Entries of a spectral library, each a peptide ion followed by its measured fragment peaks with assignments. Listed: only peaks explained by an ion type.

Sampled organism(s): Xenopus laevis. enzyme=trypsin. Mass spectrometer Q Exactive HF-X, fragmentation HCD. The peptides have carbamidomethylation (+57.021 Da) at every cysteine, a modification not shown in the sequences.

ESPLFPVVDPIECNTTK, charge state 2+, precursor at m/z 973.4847
120.081	8	immonium F
129.102	6	y1-H2O
169.134	11	internal-PV-CO
183.150	26	internal-PL-CO
197.129	12	internal-PV
199.072	3	b2-H2O
211.145	47	internal-PL
245.129	4	internal-FP
280.166	3	internal-SPL-H2O
296.125	41	b3-H2O
296.198	5	internal-PVV
298.177	6	internal-SPL
314.135	11	b3
344.197	4	internal-FPV
358.212	20	internal-PLF
399.224	15	a4
409.209	18	b4-H2O
411.225	12	internal-PVVD
427.219	25	b4
445.246	4	y4-H2O
463.252	4	y4
546.295	8	a5
556.276	10	b5-H2O
574.287	19	b5
623.284	14	y5
686.843	8	y12++
752.325	13	y6
760.374	7	y13++
944.454	3	y8-H2O
945.444	4	y8-NH3
962.463	75	y8
1077.489	27	y9
1176.557	21	y10
1275.627	6	y11
1354.662	4	y12-H2O
1355.662	6	y12-NH3
1372.681	100	y12
1519.746	10	y13
P(correct): 99%